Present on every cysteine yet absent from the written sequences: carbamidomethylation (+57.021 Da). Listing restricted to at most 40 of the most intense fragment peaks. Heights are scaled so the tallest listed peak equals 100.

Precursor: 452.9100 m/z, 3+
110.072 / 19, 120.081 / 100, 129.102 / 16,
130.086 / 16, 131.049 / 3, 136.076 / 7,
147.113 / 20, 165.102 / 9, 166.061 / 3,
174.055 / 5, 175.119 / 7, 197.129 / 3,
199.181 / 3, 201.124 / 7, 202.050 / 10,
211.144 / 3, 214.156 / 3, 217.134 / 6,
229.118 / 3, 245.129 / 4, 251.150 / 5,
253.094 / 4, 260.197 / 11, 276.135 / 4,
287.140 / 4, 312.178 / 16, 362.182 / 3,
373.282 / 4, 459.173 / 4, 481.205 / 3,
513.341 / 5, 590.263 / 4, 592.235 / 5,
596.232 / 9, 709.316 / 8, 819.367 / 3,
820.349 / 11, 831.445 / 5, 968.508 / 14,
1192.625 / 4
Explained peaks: 147.113 is y1, 260.197 is y2, 373.282 is y3, 831.445 is y7, 968.508 is y8, 276.135 is b2, 129.102 is y1-H2O, 130.086 is y1-NH3, 1192.625 is y10-NH3, 201.124 is internal DI-CO, 229.118 is internal DI, 251.150 is internal IH, 253.094 is internal HD, 459.173 is internal DDID, 481.205 is internal IHDD, 110.072 is immonium H, 120.081 is immonium F
First choice: FQIHDDIDILK
Confidence in the match: 99%
Mods: none
Molecular formula: C62H97N15O19
Theoretical neutral mass: 1355.7085 Da
Matched intensity: 64%
Measured neutral mass: 1355.708 Da
Order not shown by the fragments: F1-Q2, D5-D8

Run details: Species listed for the study: Spodoptera frugiperda and Trichoplusia ni. Sample conditions: strain: Sf21; material: cells; extract: tryptic peptides, high pH reversed-phase prefractionated; method: MaxQuant Andromeda peak list, HCD FTMS. Digestion was done with trypsin. Fragment m/z values are singly charged equivalents where a charge could be assigned, and as recorded otherwise.